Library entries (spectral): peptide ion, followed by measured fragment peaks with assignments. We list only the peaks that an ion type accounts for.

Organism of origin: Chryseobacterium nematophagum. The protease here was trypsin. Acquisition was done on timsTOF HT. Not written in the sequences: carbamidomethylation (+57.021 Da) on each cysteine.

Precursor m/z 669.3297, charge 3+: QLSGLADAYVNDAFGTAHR
484.264 (20) "y4";
494.733 (21) "y9^2";
541.284 (68) "y5";
667.340 (20) "b7-18";
688.352 (95) "y6";
738.378 (23) "b8-18";
759.393 (41) "y7";
874.407 (31) "y17-17^2";
874.422 (36) "y8";
882.913 (15) "y17^2";
901.439 (38) "b9-18";
919.455 (21) "b9";
988.452 (100) "y9";
1070.509 (26) "y10-17";
1087.526 (53) "y10";
1250.588 (22) "y11";
1318.643 (14) "b13";
1321.634 (49) "y12";
1436.654 (32) "y13";
1489.668 (24) "y14-18";
1507.684 (70) "y14";
1676.821 (20) "b17-18"
Reliability: confident, 99%